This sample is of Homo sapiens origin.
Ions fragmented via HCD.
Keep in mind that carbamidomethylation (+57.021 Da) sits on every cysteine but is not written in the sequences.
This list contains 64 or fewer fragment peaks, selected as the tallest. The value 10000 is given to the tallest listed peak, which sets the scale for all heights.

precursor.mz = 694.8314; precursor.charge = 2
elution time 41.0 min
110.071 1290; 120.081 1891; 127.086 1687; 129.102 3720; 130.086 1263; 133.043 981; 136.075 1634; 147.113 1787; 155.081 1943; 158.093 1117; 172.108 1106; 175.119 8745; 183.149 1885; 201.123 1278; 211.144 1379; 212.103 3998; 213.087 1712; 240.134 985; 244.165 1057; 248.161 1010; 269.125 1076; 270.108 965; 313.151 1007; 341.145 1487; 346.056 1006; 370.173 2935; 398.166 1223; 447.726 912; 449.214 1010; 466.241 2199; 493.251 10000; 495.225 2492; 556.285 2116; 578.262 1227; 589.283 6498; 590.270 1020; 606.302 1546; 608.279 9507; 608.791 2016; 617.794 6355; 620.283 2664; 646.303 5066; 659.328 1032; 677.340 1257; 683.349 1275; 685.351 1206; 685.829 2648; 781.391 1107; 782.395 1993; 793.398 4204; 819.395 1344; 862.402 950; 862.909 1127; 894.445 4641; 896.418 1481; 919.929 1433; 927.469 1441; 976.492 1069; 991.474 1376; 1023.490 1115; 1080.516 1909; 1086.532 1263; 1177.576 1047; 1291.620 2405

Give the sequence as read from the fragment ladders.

In neutral form, the 2+ precursor at m/z 694.8314 has a mass of 1387.648 Da.

y ladder (C-terminus first), start = water + proton (19.018):
y1 175.119: +156.101 = R
y ion 493.251: +318.132 = unidentified residues
y ion 608.279: +115.028 = tentatively D
y ion 793.398: +185.119 = a gap that could be G + K
y ion 894.445: +101.047 = T
y ion 1023.490: +129.045 = E
y ion 1080.516: +57.026 = G
y ion 1177.576: +97.060 = P
y ion 1291.620: +114.044 = tentatively N, or G + G
The last y ion falls 97.04 short of MH+, which corresponds to P

Take a proton (1.007) as the start and read the b series from the N-terminus:
b2 155.081: +154.074 = a gap that could be G + P
b3 212.103: +57.022 = G
b ion 495.225: +283.122 = a gap that could be P + W
b ion 781.391: +286.166 = unidentified residues
b ion 896.418: +115.027 = tentatively D

Joining the ladders at b 155.081 and y 1291.620: 57.04 = G

What the steps support is PGGPGET[185.119 Da][115.027 Da][318.132 Da]R; they leave the rest open.

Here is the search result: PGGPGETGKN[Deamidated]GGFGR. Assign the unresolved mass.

Gap 185.119 -> GK (185.116)
Gap 115.027 -> N[Deamidated] (115.027)
Gap 318.132 -> GGFG (318.133)
The whole peptide comes to 1387.648 Da, against 1387.648 measured.

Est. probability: 99%
Assigned peaks:
m/z 120.081: imm F
m/z 127.086: a2
m/z 155.081: b2
m/z 158.093: y1-NH3
m/z 175.119: y1
m/z 212.103: b3
m/z 269.125: GGPG internal
m/z 341.145: GPGE internal
m/z 447.726: y9 2+
m/z 493.251: y5
m/z 495.225: b6
m/z 578.262: b7-H2O
m/z 589.283: y12 2+
m/z 608.279: y6
m/z 608.791: y13-H2O 2+
m/z 617.794: y13 2+
m/z 646.303: y14 2+
m/z 685.829: p-H2O 2+
m/z 781.391: b9
m/z 793.398: y8
m/z 894.445: y9
m/z 896.418: b10
m/z 1023.490: y10
m/z 1080.516: y11
m/z 1177.576: y12
m/z 1291.620: y14